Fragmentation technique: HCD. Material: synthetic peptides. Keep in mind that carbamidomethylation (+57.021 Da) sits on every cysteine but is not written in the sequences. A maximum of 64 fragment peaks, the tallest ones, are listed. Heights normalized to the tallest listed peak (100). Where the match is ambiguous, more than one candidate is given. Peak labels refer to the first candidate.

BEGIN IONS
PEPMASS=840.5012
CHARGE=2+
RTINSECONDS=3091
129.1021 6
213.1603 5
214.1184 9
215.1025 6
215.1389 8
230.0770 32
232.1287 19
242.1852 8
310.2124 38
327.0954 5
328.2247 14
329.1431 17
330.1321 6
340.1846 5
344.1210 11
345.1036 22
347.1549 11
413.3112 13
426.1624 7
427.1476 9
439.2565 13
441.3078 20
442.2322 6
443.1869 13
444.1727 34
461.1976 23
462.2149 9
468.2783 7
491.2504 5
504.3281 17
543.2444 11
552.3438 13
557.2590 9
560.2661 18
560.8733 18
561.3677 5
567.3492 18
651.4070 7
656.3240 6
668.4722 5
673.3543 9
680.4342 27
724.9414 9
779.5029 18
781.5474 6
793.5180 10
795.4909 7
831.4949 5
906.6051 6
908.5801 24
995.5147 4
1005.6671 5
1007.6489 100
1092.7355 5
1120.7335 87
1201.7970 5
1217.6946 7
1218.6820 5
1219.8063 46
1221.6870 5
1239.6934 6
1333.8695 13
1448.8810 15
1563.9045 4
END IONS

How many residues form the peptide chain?
It contains 15 residues.

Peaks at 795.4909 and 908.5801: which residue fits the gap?
The spacing comes out at 113.0892. That corresponds to leucine or isoleucine (L/I), residue mass 113.0841.

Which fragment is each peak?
{"y2": 232.1287, "y3": 347.1549, "y4": 461.1976, "y5": 560.2661, "y6": 673.3543, "y11": 1239.6934, "b2": 215.1389, "b3": 328.2247, "b4": 441.3078, "b7": 795.4909, "b8": 908.5801, "b9": 1007.6489, "b9^2+": 504.3281, "b10": 1120.7335, "b10^2+": 560.8733, "b11": 1219.8063, "b13": 1448.8810, "b13^2+": 724.9414, "y2-18": 214.1184, "y2-17": 215.1025, "y3-18": 329.1431, "y3-17": 330.1321, "y4-18": 443.1869, "y4-17": 444.1727, "y5-17": 543.2444, "y6-17": 656.3240, "y11-18": 1221.6870, "b3-18": 310.2124, "b11-18": 1201.7970, "a4": 413.3112, "a10": 1092.7355, "p-18^2+": 831.4949, "internal LV": 213.1603, "internal ND": 230.0770, "internal IK": 242.1852, "internal PEL": 340.1846, "internal NDN": 344.1210, "internal PELV": 439.2565, "internal IVND": 442.2322, "internal IKPE": 468.2783, "internal PELVIV": 651.4070}

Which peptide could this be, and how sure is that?
1. LTLIKPELVIVNDNV 99%

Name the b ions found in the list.
b2, b3, b4, b7, b8, b9, b10, b11 and b13.

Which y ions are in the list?
y2, y3, y4, y5, y6 and y11.

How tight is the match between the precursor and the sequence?
Calculated m/z 840.5007 implies an error of +0.5 ppm.